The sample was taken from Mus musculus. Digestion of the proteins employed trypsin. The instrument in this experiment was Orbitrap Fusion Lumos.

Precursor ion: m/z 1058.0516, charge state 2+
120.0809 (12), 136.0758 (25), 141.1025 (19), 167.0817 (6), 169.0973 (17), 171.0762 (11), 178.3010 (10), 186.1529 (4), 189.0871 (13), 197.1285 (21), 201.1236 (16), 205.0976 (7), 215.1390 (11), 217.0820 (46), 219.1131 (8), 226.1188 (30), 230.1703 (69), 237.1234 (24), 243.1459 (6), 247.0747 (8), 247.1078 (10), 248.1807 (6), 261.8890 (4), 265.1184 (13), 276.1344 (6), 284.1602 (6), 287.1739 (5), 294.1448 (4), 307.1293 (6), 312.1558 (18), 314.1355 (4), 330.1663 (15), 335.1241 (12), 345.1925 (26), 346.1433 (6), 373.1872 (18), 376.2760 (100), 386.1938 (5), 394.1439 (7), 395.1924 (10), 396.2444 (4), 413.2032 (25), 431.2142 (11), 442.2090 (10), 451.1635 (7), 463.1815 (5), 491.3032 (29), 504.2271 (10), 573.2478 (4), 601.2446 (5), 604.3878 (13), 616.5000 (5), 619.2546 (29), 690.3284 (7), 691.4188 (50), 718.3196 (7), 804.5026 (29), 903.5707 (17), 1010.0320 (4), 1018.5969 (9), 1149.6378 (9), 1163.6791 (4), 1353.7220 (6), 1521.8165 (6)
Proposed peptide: TDITYPAGFMDVISIDK[TMT6plex]
Certainty: near certain, 99%
Alternatives: none in contention
Modifications: a TMT 6/10/11-plex tag on K17 | Molecular formula: C93[13C]4H152N19[15N]O30S | Intensity explained: 80% | Organism: Mus musculus | Order taken from the database: T1-D2, P6-A7, G8-F9
Annotation:
* 120.08 = F immonium
* 136.08 = Y immonium
* 141.10 = internal PA-CO
* 169.10 = internal PA
* 189.09 = a2
* 197.13 = internal IT-H2O
* 201.12 = internal IS
* 205.10 = internal GF
* 215.14 = internal IT
* 217.08 = b2
* 226.12 = internal PAG
* 230.17 = tag ion
* 237.12 = internal TY-CO
* 247.07 = internal MD
* 247.11 = internal TY-H2O
* 265.12 = internal TY
* 276.13 = internal AGF
* 312.16 = b3-H2O
* 330.17 = b3
* 346.14 = internal MDV
* 373.19 = internal PAGF
* 376.28 = y1
* 394.14 = internal FMD
* 413.20 = b4-H2O
* 431.21 = b4
* 451.16 = internal GFMD
* 491.30 = y2
* 504.23 = internal PAGFM
* 604.39 = y3
* 619.25 = internal PAGFMD
* 691.42 = y4
* 804.50 = y5
* 903.57 = y6
* 1018.60 = y7
* 1149.64 = y8
* 1353.72 = y10
* 1521.82 = y12